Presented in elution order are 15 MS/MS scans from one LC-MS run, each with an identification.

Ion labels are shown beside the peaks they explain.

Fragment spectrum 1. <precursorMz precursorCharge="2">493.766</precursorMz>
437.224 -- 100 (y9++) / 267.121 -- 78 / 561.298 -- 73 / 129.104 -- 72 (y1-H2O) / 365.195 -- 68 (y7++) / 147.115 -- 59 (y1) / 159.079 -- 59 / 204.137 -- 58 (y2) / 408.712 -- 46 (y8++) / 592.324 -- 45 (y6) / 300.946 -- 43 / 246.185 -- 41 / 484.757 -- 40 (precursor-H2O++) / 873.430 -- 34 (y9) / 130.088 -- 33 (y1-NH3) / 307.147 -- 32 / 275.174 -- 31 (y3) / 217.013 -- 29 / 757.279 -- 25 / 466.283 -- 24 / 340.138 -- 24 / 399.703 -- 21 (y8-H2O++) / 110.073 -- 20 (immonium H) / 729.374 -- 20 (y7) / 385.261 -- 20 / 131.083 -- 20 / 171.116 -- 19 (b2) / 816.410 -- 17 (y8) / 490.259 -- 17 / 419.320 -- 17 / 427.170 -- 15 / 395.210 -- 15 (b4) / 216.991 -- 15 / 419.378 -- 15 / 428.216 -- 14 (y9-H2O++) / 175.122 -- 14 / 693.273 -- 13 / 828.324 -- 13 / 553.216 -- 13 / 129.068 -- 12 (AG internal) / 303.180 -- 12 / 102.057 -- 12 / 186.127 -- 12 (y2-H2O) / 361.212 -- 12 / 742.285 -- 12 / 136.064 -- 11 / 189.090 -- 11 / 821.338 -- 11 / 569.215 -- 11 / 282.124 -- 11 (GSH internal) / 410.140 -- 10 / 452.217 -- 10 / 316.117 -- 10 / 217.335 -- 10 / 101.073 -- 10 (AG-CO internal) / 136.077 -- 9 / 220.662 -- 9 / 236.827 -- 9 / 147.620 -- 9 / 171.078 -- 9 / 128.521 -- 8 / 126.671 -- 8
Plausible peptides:
* IGSHVSMAGK	0.99
Bonds covered: 7 of 9

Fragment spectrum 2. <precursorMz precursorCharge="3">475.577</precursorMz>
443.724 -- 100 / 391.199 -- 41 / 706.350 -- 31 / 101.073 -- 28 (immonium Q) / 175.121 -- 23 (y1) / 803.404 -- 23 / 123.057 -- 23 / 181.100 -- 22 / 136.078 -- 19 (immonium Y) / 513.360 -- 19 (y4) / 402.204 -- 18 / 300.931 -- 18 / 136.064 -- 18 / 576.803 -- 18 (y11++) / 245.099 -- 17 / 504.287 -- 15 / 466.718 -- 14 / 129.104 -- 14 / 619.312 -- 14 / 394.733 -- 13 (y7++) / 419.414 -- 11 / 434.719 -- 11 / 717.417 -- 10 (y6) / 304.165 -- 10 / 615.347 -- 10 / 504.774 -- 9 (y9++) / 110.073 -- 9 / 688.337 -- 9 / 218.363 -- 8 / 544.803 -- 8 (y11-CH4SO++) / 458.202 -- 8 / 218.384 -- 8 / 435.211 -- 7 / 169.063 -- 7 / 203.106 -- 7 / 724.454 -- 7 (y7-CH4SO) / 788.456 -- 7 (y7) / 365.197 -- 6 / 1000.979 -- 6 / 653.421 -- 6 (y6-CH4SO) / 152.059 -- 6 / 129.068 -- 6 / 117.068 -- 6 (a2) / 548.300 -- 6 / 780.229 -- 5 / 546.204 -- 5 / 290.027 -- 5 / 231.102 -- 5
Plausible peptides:
* GSQGSGYAGM(+15.99)PIKR	0.90
Bonds covered: 6 of 13

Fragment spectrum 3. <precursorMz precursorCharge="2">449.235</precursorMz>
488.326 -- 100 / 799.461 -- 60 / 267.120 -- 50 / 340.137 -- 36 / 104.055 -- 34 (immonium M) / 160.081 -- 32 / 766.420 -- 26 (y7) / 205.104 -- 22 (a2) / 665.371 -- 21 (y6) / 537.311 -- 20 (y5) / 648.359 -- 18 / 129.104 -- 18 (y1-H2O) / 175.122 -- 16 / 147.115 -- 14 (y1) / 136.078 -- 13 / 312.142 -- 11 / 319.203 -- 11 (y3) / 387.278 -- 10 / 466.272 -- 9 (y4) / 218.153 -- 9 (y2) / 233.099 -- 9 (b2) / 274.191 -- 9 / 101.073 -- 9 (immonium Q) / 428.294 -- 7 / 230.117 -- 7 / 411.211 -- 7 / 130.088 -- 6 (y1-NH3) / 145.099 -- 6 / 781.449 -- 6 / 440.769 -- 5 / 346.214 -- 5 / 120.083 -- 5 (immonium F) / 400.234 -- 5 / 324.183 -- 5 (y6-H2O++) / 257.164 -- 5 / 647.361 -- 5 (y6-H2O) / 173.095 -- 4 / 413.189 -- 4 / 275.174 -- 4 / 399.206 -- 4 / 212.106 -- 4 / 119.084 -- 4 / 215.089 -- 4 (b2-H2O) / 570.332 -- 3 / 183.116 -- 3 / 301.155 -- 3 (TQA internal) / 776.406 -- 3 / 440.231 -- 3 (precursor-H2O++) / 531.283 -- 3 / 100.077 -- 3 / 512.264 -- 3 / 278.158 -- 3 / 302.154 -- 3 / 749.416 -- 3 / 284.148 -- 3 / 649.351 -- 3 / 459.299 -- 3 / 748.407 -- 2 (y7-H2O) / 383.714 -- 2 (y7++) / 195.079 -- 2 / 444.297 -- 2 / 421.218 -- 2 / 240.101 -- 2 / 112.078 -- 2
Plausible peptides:
* MTQAFTAK	0.99
Bonds covered: 7 of 7

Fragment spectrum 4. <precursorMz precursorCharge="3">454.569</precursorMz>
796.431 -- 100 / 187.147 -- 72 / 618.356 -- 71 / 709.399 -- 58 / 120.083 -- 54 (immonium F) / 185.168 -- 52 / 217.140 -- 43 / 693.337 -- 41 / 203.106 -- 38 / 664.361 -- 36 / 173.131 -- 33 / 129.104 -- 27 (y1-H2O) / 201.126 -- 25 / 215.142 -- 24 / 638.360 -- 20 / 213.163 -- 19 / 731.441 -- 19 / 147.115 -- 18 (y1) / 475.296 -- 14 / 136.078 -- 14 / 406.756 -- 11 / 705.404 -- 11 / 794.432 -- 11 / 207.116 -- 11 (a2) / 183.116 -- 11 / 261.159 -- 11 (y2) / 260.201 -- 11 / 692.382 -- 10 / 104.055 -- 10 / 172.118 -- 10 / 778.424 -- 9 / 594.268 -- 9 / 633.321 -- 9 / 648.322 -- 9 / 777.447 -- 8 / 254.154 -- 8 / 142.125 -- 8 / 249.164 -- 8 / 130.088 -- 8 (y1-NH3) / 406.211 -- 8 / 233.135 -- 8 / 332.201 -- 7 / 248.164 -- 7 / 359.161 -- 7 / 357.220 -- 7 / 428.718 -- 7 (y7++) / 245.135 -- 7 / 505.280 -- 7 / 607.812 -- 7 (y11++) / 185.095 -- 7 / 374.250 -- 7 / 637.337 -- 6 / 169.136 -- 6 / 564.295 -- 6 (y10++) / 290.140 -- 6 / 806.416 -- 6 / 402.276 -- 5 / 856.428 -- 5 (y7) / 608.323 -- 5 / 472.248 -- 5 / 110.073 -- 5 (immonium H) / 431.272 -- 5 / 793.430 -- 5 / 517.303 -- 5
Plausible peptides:
* FSSALHESLENK	0.90
Bonds covered: 5 of 11

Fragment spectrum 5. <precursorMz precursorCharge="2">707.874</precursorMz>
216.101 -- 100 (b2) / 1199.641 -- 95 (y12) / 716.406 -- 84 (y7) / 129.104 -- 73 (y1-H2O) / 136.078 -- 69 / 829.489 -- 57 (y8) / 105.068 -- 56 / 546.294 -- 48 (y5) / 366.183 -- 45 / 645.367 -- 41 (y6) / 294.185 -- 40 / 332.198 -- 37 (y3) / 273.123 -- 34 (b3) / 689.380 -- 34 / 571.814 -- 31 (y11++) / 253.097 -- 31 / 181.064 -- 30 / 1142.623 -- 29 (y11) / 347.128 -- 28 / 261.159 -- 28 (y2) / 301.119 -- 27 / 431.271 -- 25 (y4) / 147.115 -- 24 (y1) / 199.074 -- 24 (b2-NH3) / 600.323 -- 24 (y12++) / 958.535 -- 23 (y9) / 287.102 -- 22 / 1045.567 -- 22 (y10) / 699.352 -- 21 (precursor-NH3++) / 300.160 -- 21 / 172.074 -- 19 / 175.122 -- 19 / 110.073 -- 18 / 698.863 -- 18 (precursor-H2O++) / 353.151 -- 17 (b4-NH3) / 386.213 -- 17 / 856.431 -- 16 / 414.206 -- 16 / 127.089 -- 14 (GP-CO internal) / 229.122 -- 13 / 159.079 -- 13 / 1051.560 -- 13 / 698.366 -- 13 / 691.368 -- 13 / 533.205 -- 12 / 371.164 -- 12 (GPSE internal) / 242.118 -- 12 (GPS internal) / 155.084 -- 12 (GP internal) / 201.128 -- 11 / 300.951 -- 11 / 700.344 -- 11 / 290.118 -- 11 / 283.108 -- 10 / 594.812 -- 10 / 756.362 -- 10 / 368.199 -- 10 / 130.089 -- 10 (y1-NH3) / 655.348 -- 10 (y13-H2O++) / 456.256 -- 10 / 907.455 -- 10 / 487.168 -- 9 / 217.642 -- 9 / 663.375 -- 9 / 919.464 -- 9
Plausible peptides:
* SQGPSEIAVDVANK	0.99
Bonds covered: 12 of 13

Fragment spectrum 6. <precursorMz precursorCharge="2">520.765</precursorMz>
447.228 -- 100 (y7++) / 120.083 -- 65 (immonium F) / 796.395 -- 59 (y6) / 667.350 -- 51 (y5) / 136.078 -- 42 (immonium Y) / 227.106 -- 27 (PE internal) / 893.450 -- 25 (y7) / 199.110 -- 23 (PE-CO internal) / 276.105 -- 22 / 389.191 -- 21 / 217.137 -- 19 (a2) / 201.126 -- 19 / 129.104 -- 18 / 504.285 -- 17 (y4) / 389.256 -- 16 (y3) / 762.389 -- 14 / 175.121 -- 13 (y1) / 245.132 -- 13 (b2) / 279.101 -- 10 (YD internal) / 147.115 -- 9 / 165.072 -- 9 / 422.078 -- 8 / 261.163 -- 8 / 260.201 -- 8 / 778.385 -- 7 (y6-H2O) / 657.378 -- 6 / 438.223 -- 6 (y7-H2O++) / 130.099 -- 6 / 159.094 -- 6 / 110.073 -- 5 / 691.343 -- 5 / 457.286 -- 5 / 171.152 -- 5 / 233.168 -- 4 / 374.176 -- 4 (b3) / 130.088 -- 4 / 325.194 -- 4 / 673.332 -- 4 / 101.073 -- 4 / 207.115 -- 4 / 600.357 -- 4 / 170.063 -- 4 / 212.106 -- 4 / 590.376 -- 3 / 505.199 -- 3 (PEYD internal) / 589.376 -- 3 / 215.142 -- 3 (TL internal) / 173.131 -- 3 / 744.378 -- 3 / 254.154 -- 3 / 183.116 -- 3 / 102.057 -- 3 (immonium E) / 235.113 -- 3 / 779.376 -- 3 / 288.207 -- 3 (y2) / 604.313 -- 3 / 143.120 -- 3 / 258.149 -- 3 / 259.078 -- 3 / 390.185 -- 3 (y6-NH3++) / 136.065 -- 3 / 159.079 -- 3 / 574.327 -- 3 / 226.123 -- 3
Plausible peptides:
* FPEYDTLR	0.99
Bonds covered: 7 of 7

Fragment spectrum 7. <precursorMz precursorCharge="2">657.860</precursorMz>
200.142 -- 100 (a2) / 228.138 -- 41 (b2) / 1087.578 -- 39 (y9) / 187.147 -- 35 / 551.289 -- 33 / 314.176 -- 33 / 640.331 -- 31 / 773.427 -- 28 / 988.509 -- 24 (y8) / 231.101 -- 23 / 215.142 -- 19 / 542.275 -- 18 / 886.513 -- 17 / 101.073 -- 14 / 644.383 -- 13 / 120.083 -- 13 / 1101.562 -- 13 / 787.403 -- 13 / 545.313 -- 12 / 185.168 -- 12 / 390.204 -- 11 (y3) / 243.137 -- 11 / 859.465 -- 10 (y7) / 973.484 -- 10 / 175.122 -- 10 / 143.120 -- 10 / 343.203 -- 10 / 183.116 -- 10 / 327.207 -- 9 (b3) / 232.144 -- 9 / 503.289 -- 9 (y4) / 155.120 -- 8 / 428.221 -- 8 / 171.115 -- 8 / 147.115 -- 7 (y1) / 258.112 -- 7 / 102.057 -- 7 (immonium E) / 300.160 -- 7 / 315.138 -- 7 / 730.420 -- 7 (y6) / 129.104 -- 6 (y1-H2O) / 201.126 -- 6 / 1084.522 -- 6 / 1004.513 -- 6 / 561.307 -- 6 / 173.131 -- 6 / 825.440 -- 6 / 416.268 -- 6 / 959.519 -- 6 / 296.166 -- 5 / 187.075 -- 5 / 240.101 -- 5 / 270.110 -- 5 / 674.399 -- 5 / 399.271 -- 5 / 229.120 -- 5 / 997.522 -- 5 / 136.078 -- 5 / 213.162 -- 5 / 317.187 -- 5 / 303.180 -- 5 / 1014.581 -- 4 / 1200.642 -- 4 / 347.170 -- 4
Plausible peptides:
* NIVEENLLNEK	0.99
Bonds covered: 7 of 10

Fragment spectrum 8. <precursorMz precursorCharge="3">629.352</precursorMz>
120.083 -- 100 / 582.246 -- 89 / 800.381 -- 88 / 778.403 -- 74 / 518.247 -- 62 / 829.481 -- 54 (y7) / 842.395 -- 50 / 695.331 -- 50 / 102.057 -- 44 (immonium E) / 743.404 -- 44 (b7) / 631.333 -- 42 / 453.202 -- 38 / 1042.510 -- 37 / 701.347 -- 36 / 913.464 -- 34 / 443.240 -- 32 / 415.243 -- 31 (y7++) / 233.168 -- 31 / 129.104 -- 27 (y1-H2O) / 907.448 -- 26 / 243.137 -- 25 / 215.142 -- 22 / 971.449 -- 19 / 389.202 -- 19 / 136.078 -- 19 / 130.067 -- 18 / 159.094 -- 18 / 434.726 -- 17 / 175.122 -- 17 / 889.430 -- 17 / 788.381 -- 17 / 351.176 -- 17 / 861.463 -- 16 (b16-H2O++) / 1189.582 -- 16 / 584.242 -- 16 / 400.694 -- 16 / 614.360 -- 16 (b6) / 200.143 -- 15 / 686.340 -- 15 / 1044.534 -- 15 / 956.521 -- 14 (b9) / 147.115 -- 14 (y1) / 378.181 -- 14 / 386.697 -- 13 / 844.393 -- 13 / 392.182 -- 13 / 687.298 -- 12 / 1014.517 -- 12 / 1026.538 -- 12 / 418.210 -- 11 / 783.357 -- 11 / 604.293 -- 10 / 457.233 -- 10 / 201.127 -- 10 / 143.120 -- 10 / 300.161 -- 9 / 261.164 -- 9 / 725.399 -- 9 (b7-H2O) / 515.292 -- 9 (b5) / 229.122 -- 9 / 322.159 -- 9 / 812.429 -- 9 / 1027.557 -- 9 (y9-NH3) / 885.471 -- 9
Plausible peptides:
* KGITDVEVNTPETLLEK	0.90
Bonds covered: 6 of 16
Another precursor seems to contribute: LTNHGYNIEFIEMM(+15.99)R [z=3] - y1 175.12, b2 215.14, y2 322.16, y3 453.20, y4 582.25, b6 686.34, y5 695.33, b7 800.38, b8 913.46, y7 971.45, b9 1042.51, b10 1189.58

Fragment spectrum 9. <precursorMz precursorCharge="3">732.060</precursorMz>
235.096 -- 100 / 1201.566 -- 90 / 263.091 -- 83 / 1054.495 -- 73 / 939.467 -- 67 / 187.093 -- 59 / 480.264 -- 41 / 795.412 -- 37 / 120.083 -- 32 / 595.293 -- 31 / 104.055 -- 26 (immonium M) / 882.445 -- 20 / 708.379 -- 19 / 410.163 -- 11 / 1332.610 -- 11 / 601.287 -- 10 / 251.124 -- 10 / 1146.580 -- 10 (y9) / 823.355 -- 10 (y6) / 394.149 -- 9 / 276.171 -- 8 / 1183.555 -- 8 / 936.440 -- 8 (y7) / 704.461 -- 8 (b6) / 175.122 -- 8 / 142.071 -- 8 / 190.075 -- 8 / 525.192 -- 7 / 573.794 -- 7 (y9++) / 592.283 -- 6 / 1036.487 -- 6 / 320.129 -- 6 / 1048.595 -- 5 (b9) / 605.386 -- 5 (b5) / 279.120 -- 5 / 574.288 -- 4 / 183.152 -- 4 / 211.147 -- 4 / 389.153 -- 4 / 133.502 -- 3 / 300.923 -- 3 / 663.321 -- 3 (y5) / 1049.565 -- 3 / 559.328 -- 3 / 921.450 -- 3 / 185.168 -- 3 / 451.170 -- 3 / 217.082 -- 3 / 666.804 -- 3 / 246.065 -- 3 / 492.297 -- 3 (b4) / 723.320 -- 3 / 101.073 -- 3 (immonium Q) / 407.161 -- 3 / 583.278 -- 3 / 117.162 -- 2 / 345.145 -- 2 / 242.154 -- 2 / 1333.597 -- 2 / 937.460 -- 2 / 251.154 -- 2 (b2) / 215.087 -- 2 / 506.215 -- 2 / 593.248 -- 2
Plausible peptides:
* LHLQLVSEQPLIC(+57.02)MQQEK	0.90
Bonds covered: 8 of 17
Another precursor seems to contribute: MMFDGSSIDGFTR [z=2] - y1 175.12, b2 263.09, y2 276.17, b3 410.16, y4 480.26, b4 525.19, y5 595.29, y6 708.38, y7 795.41, y8 882.45, y9 939.47, y10 1054.50, y11 1201.57, y12 1332.61

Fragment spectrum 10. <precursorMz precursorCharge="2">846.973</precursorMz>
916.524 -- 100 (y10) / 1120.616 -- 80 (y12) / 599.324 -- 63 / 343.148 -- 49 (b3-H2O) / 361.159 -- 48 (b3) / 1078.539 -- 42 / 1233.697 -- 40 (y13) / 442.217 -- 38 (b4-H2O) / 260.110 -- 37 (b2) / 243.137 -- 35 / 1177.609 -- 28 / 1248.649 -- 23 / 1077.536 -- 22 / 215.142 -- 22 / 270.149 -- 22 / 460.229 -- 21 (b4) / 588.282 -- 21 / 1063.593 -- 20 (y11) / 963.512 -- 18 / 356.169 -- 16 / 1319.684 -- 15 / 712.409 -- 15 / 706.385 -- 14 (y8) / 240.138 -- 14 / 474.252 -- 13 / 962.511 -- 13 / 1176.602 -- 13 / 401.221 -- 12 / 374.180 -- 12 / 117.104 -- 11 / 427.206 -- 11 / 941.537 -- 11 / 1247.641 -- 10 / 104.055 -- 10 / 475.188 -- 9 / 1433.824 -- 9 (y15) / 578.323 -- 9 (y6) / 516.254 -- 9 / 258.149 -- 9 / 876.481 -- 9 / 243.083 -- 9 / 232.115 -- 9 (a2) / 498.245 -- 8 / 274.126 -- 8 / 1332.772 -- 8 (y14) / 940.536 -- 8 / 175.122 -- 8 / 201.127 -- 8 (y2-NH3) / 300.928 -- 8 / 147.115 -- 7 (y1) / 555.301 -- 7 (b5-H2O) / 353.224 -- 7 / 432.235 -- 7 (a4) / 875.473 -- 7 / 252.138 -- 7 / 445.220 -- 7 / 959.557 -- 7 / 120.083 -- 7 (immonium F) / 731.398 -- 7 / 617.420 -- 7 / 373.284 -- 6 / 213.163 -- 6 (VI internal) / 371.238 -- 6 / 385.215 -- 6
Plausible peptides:
* VC(+57.02)TVIGFPLGASTTAAK	0.90
Bonds covered: 9 of 16

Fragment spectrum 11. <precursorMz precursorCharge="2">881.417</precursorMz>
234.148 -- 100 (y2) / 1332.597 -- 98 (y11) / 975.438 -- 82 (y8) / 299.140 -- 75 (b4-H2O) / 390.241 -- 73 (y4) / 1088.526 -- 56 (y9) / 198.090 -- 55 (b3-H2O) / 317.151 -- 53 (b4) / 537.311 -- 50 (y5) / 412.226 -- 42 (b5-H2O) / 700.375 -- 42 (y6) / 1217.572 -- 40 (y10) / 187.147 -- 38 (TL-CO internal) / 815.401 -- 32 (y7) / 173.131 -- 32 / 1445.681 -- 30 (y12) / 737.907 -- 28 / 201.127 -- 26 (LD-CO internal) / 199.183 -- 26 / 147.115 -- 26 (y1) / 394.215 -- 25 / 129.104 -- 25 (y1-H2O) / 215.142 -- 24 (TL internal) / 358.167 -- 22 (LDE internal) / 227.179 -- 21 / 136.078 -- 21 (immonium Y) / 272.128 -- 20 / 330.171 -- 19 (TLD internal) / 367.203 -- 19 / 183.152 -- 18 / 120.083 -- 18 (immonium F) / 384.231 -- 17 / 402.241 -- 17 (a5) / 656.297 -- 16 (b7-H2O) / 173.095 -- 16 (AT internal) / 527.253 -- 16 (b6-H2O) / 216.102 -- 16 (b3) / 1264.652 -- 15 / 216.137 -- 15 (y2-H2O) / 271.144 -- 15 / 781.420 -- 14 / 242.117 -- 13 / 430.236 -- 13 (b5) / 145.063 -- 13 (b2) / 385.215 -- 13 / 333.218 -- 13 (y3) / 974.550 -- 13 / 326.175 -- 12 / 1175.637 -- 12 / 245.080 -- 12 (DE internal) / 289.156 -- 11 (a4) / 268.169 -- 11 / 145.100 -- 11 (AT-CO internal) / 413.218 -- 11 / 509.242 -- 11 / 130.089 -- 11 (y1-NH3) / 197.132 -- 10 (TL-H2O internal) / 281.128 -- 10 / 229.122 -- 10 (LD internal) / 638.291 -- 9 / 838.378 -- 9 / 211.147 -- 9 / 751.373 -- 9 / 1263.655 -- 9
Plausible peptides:
* GSATLDELC(+57.02)DYFGVSK	0.99
Bonds covered: 14 of 15

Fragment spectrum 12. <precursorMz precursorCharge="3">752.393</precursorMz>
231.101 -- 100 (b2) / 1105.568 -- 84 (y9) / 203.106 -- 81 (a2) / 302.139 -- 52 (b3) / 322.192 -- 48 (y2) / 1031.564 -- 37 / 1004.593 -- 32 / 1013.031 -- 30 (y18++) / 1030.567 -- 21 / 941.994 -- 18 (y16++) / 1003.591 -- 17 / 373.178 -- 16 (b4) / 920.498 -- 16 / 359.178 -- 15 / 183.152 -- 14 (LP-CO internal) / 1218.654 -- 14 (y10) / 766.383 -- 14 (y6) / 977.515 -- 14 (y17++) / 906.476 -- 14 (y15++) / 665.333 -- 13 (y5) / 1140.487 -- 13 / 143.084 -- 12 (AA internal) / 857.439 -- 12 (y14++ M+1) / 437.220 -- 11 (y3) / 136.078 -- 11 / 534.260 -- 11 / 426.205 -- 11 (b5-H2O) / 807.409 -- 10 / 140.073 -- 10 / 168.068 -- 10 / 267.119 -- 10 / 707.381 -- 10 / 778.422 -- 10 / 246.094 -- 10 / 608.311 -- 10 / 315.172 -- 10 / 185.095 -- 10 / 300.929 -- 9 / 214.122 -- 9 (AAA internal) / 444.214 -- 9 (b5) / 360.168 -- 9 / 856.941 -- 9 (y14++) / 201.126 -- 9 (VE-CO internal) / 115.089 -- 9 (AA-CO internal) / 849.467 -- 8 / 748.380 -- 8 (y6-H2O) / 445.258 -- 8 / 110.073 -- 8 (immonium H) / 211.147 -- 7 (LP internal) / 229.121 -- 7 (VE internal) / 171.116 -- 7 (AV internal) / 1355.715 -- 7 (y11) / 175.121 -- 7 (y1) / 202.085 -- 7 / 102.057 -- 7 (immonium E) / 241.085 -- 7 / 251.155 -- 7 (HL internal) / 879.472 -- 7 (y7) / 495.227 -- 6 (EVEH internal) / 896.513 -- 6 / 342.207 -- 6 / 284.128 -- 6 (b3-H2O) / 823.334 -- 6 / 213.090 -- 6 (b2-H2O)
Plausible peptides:
* TEAAAVEVEHLPEITIDDFR	0.99
Bonds covered: 14 of 19

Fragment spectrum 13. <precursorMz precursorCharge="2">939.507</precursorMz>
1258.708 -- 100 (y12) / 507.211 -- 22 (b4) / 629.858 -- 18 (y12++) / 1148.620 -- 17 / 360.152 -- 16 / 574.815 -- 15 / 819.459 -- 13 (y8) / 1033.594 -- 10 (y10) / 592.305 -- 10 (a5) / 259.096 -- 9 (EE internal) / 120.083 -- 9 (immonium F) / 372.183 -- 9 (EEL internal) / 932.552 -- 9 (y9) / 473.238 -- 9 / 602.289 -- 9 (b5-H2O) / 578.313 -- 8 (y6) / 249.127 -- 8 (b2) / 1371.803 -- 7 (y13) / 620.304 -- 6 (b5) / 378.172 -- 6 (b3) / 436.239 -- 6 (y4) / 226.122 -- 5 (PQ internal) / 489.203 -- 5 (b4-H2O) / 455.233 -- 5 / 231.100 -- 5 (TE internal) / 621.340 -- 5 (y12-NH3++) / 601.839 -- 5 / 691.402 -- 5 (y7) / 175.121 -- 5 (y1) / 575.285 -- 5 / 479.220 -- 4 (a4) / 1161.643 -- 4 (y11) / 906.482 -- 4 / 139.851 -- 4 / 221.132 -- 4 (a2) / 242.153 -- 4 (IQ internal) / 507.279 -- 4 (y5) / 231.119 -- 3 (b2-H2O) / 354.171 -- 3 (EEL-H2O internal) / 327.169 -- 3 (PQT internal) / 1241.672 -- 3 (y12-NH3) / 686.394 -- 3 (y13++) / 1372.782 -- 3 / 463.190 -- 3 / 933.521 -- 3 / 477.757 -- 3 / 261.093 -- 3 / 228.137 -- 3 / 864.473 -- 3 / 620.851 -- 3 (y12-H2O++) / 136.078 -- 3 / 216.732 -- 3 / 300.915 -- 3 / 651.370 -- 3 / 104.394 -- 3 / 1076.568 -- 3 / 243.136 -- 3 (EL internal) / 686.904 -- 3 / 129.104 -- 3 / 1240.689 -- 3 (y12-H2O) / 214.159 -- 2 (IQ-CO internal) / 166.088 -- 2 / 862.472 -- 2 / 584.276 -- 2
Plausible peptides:
* FTEELPQTIQLAAGGFR	0.99
Bonds covered: 13 of 16

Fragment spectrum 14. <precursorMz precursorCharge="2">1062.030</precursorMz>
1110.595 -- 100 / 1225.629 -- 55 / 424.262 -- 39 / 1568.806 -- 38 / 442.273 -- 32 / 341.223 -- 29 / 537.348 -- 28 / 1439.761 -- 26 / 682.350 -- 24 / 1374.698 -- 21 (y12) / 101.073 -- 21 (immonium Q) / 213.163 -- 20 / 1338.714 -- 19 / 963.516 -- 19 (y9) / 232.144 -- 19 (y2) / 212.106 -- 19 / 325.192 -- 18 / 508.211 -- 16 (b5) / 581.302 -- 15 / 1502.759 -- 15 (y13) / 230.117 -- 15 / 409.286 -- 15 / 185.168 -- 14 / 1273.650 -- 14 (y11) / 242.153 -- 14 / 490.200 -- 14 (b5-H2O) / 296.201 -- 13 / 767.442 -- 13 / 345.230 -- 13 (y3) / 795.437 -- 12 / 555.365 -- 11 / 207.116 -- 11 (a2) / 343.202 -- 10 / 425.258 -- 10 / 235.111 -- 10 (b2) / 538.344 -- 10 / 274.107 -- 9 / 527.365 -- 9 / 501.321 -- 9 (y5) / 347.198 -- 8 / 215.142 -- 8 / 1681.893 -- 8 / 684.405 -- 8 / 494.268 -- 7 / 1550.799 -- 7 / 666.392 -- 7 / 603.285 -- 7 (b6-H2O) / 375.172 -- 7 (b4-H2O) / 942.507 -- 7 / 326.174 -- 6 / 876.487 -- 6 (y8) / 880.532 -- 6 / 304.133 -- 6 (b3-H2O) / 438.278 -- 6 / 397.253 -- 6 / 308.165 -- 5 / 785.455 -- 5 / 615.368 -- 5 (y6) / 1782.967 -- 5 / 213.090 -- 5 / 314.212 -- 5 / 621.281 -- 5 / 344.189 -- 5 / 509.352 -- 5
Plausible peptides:
* SFSADIQTYFSNFNGVIGR	0.99
Bonds covered: 11 of 18

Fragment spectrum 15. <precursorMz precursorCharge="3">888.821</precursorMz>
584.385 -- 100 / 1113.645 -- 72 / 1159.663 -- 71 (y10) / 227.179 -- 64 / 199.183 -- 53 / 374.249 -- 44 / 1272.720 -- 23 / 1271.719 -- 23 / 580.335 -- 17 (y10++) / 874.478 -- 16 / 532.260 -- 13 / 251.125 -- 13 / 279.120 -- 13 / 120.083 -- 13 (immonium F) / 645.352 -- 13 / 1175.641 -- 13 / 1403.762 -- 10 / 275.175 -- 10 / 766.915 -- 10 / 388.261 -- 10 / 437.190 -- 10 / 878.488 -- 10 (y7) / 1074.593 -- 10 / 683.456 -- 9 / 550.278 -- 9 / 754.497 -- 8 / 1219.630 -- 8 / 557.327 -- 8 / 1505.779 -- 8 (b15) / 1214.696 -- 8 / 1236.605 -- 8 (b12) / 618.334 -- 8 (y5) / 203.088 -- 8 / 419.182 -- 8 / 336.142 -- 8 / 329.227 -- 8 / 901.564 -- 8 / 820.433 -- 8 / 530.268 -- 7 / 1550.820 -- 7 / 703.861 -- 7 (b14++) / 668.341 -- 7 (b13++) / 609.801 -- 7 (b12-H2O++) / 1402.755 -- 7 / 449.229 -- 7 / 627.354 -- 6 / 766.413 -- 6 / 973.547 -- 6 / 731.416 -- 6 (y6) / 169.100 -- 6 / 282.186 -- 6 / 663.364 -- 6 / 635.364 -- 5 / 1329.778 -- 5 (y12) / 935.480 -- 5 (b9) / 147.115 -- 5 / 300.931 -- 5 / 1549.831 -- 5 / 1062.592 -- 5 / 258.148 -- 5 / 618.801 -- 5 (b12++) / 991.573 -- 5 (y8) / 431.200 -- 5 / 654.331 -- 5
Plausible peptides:
* GNVPSHTEIDSVVAVPALFLQEVSR	0.90
Bonds covered: 9 of 24
Another precursor seems to contribute: IIFMGTPDFAVPVLQK [z=2] - y1 147.12, b2 227.18, y2 275.18, b3 374.25, y3 388.26, y5 584.39, b6 663.36, y6 683.46, y7 754.50, y8 901.56, y10 1113.65, y11 1214.70, y12 1271.72, y13 1402.76, y14 1549.83

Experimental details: Conditions of this sample: material: bacterial cells; medium: meat simulation medium; time: exponential growth phase. Enzyme used for proteolysis: trypsin. Note that the data were acquired on Q Exactive HF-X with HCD fragmentation.